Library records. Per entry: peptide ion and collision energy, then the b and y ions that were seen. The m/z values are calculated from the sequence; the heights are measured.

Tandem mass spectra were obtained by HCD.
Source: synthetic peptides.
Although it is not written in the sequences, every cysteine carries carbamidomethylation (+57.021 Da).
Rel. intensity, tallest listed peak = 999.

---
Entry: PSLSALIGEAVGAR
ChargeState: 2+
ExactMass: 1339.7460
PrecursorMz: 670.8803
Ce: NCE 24
mass_to_charge: [175.1190,185.0921,246.1561,298.1761,303.1775,385.2082,402.2459,456.2453,473.2831,569.3293,578.8379,602.3256,659.3471,682.4134,739.4349,772.4312,868.4775,885.5153,939.5146,956.5524,1038.5830,1043.5844,1156.6685,1243.7004]
RelativeIntensity: [39,169,25,125,137,105,73,205,97,374,47,115,999,311,40,589,30,365,35,228,38,265,107,54]
label: ["y1","b2","y2","b3","y3","b4","y4","b5","y5","b6","y12 2+","y6","y7","b7","b8","y8","b9","y9","b10","y10","b11","y11","y12","y13"]

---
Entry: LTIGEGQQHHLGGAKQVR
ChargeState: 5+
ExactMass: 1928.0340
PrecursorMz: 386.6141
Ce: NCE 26
mass_to_charge: [175.1190,201.6266,215.1390,265.6741,274.1874,301.1927,322.5262,329.7034,358.2141,368.2125,402.2459,414.7561,453.5848,472.5920,483.2856,509.9391,515.6062,530.3409,534.6133,551.8151,572.3080,615.8444,658.3995,679.8737,708.3843,715.4210,764.4050,801.4164,828.5050,965.5639]
RelativeIntensity: [35,4,128,6,27,6,4,15,82,28,53,77,11,306,115,131,87,32,999,117,27,64,28,17,270,163,4,24,59,33]
label: ["y1","y3 2+","b2","y4 2+","y2","y5 2+","y9 3+","y6 2+","y7 2+","y10 3+","y3","y8 2+","y12 3+","y13 3+","y9 2+","b15 3+","y14 3+","y4","y15 3+","y10 2+","y16 3+","y11 2+","y6","y12 2+","y13 2+","y7","b15 2+","y15 2+","y8","y9"]

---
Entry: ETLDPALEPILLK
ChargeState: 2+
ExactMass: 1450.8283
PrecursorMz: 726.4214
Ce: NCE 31
mass_to_charge: [147.1128,231.0975,260.1969,344.1816,373.2809,459.2086,497.3208,554.8342,556.2613,583.4178,627.2985,712.4603,740.3825,825.5444,869.4251,896.5815,993.6343,1108.6613,1221.7454]
RelativeIntensity: [67,161,55,18,46,100,472,28,5,295,7,140,20,184,19,113,999,207,55]
label: ["y1","b2","y2","b3","y3","b4","y9 2+","y10 2+","b5","y5","b6","y6","b7","y7","b8","y8","y9","y10","y11"]

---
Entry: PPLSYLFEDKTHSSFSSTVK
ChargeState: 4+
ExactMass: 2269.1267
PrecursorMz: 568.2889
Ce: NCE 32
mass_to_charge: [147.1128,195.1128,246.1812,308.1969,347.2289,395.2289,434.2609,490.2458,521.2930,533.9265,558.2922,604.8171,662.3306,668.3614,671.3763,714.8615,725.0319,726.8519,755.3934,800.3861,818.4447,842.4254,979.4843,981.9758]
RelativeIntensity: [999,65,244,128,78,457,123,114,305,86,993,121,627,515,957,101,263,500,365,679,131,317,336,276]
label: ["y1","b2","y2","b3","y3","b4","y4","y9 2+","y5","y14 3+","b5","y11 2+","y12 2+","y6","b6","b12 2+","y19 3+","y13 2+","y7","y14 2+","b7","y8","y9","y17 2+"]

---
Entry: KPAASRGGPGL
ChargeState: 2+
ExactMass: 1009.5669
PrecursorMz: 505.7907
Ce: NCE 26
mass_to_charge: [226.1550,286.1761,297.1921,368.2292,411.7327,440.2434,441.7432,643.3522,714.3893,725.4053,785.4265,882.4792]
RelativeIntensity: [117,31,36,34,26,42,964,82,145,23,379,999]
label: ["b2","y3","b3","b4","b9 2+","b10 2+","y10 2+","y7","y8","b8","y9","y10"]

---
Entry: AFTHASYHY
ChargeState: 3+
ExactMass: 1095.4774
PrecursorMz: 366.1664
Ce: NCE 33
mass_to_charge: [182.0812,219.1128,229.1133,319.1401,389.1694,439.6932,457.2194,458.2090,482.2034,513.2274,528.2565,569.2354,615.2885,640.2725,777.3315,878.3792]
RelativeIntensity: [279,43,20,999,732,189,94,66,147,25,13,216,14,553,128,22]
label: ["y1","b2","b4 2+","y2","y6 2+","y7 2+","b4","b8 2+","y3","y8 2+","b5","y4","b6","y5","y6","y7"]

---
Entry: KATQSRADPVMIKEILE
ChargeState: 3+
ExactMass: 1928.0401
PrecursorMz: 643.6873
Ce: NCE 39
mass_to_charge: [148.0604,200.1394,261.1445,301.1870,429.7250,478.2514,503.2711,527.7856,593.3058,631.3661,649.8479,778.4167,858.4428,1054.5640,1185.6045,1298.6885]
RelativeIntensity: [906,218,648,38,999,186,36,647,647,130,246,203,521,171,217,108]
label: ["y1","b2","y2","b3","b8 2+","b9 2+","y4","b10 2+","b11 2+","y5","b12 2+","b14 2+","b8","b10","b11","b12"]

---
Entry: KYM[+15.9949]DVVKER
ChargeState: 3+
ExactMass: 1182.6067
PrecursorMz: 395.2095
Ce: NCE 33
mass_to_charge: [175.1190,304.1616,315.7003,432.2565,446.7315,528.2631,531.3250,554.2279,630.3933,745.4203]
RelativeIntensity: [999,266,75,699,113,117,367,125,118,245]
label: ["y1","y2","y5 2+","y3","y7 2+","y8 2+","y4","b4","y5","y6"]

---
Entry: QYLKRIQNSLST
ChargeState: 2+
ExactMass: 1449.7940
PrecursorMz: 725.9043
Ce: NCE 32
mass_to_charge: [120.0655,207.0975,292.1292,320.1816,401.7503,405.2133,407.2137,465.7796,521.2566,522.8011,566.3171,580.3433,622.8591,661.8750,666.3751,689.4093,802.4934,918.5003,930.5519,1044.5948,1046.5953,1131.6270,1159.6793,1244.7109,1322.7427,1331.7430]
RelativeIntensity: [267,726,646,58,47,414,42,74,37,168,521,153,465,167,549,300,247,525,488,233,779,253,999,308,120,51]
label: ["y1","y2","b2","y3","b6 2+","b3","y4","b7 2+","y5","b8 2+","b9 2+","y10 2+","b10 2+","y11 2+","b11 2+","b5","b6","y8","b7","b8","y9","b9","y10","b10","y11","b11"]

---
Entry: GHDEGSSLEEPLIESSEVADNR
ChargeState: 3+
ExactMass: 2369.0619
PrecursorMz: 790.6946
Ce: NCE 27
mass_to_charge: [175.1190,195.0876,289.1619,310.1146,392.1670,404.1888,439.1572,456.6883,475.2259,496.1786,503.7254,521.2096,560.2675,569.7360,574.2944,583.2107,616.8095,626.2780,665.3359,670.2427,682.8201,703.3369,729.8572,747.3414,783.3268,790.3690,834.3734,877.4010,898.8947,912.3694,948.4289,983.9474,1006.4436,1041.4120,1119.5277,1232.6117,1251.5488,1329.6644,1364.6328,1458.7070,1493.6754]
RelativeIntensity: [62,28,380,16,27,246,43,55,484,25,23,104,58,351,440,82,18,228,526,77,184,328,37,132,214,999,33,794,34,305,27,20,968,860,330,75,389,184,109,20,31]
label: ["y1","b2","y2","b3","b8 2+","y3","b4","b9 2+","y4","b5","y9 2+","b10 2+","y10 2+","b11 2+","y5","b6","y11 2+","b12 2+","y12 2+","b7","b13 2+","y6","y13 2+","b14 2+","b8","y7","b16 2+","y8","b17 2+","b9","b18 2+","b19 2+","y9","b10","y10","y11","b12","y12","b13","y13","b14"]